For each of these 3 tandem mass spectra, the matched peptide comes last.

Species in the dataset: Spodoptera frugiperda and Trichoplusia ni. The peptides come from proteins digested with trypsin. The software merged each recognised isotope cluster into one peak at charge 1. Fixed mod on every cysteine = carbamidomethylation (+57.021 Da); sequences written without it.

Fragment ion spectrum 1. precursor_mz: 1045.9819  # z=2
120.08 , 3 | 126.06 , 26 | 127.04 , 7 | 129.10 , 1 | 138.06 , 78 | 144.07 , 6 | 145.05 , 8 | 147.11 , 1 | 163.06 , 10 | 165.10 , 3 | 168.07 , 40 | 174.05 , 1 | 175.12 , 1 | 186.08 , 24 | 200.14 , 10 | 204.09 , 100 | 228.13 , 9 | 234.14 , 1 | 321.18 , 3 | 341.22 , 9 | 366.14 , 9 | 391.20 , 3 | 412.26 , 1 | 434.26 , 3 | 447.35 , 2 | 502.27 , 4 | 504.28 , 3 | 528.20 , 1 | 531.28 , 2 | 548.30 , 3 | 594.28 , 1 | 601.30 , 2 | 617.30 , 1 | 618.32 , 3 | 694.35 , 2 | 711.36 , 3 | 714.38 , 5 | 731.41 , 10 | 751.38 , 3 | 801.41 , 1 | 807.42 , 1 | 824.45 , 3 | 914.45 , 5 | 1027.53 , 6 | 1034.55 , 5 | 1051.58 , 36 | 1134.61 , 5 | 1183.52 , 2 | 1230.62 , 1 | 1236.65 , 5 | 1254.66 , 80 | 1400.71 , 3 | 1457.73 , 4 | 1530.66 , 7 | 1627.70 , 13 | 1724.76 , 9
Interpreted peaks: 129.10: y1-18; 138.06: HexNAc fragment oxonium; 144.07: HexNAc fragment oxonium; 147.11: y1; 168.07: HexNAc-2H2O oxonium; 186.08: HexNAc-H2O oxonium; 200.14: a2; 204.09: HexNAc oxonium; 228.13: b2; 234.14: y2; 321.18: y3; 341.22: b3; 366.14: HexHexNAc oxonium; 391.20: internal-LYN; 434.26: y4; 504.28: b4; 528.20: Hex2HexNAc oxonium; 531.28: y5-17; 548.30: y5; 601.30: b5-17; 618.32: b5; 694.35: y6-17; 711.36: y6; 714.38: b6-17; 731.41: b6; 801.41: b7-17; 807.42: y7-17; 824.45: y7; 1051.58: Y0; 1254.66: Y1; 1400.71: Y1+Fuc; 1457.73: Y2
Suggested sequence: NILYN[Glycan:HexNAc2Hex3Fuc1]ISSK picked at isotope +1
Confidence: 90%
Runners-up: nothing close

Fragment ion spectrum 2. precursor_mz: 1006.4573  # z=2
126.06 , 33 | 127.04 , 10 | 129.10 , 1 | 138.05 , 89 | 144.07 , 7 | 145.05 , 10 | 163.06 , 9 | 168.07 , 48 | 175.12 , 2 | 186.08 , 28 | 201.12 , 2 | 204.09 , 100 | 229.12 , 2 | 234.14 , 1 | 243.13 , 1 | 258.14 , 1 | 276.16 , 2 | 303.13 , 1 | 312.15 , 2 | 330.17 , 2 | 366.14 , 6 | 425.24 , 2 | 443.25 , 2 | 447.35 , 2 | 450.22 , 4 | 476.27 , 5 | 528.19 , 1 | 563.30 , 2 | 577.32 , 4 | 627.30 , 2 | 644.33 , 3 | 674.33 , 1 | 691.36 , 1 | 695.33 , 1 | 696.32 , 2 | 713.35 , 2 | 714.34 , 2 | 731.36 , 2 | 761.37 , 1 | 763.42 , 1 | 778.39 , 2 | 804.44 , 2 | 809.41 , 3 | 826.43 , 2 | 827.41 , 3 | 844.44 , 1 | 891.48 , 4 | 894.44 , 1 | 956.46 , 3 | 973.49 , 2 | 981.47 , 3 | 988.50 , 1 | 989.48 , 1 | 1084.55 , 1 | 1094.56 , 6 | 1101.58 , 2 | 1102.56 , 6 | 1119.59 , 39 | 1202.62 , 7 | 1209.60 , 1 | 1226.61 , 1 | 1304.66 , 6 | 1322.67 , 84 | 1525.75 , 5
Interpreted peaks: 129.10: y1-18; 138.05: HexNAc fragment oxonium; 144.07: HexNAc fragment oxonium; 168.07: HexNAc-2H2O oxonium; 186.08: HexNAc-H2O oxonium; 201.12: a2; 204.09: HexNAc oxonium; 229.12: b2; 243.13: internal-IE; 258.14: y2-18; 276.16: y2; 303.13: internal-SNT; 312.15: internal-SIE-18; 330.17: internal-SIE; 366.14: HexHexNAc oxonium; 476.27: y4; 577.32: y5; 627.30: b6-17; 644.33: b6; 674.33: y6-17; 691.36: y6; 713.35: b7-18; 714.34: b7-17; 731.36: b7; 761.37: y7-17; 778.39: y7; 826.43: b8-18; 827.41: b8-17; 844.44: b8; 891.48: y8; 956.46: b9-17; 973.49: b9; 988.50: y9-18; 989.48: y9-17; 1119.59: Y0; 1322.67: Y1; 1525.75: Y2
Suggested sequence: LDISN[Glycan:HexNAc2Hex3]TSIEK
Confidence: 90%
Runners-up: nothing close

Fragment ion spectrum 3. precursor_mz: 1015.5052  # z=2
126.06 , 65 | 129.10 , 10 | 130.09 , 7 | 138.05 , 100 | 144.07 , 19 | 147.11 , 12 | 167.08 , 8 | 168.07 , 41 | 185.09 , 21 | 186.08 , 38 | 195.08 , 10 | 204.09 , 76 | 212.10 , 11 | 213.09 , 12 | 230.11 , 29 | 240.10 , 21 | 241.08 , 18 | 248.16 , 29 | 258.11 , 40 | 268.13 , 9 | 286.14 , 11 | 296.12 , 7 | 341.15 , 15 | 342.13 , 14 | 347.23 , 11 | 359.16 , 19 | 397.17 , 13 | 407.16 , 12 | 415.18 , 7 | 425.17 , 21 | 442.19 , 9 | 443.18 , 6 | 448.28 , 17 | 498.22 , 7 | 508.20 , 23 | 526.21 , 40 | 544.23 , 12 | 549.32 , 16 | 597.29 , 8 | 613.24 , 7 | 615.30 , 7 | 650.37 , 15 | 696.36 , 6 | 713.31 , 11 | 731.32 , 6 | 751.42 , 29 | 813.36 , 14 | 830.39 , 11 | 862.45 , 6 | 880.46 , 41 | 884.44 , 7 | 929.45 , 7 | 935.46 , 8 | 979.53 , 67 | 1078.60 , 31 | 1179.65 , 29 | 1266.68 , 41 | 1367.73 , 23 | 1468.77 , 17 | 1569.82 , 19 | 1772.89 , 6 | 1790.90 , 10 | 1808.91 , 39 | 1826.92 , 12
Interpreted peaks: 129.10: y1-18; 130.09: y1-17; 138.05: HexNAc fragment oxonium; 144.07: HexNAc fragment oxonium; 147.11: y1; 168.07: HexNAc-2H2O oxonium; 186.08: HexNAc-H2O oxonium; 204.09: HexNAc oxonium; 230.11: a2; 240.10: b2-18; 241.08: b2-17; 248.16: y2; 258.11: b2; 341.15: b3-18; 342.13: b3-17; 347.23: y3; 359.16: b3; 442.19: b4-18; 443.18: b4-17; 448.28: y4; 544.23: b5-17; 549.32: y5; 650.37: y6; 731.32: b7-18; 751.42: y7; 830.39: b8-18; 862.45: y8-18; 880.46: y8; 929.45: b9-18; 979.53: y9; 1078.60: y10; 1179.65: y11; 1266.68: y12; 1367.73: y13; 1468.77: y14; 1569.82: y15; 1826.92: Y0
Suggested sequence: QETTTSTVVETTTTVTK, carrying O-linked sugar of composition HexNAc1 (+203.079 Da) at an undetermined site
Confidence: 90%
Runners-up: nothing close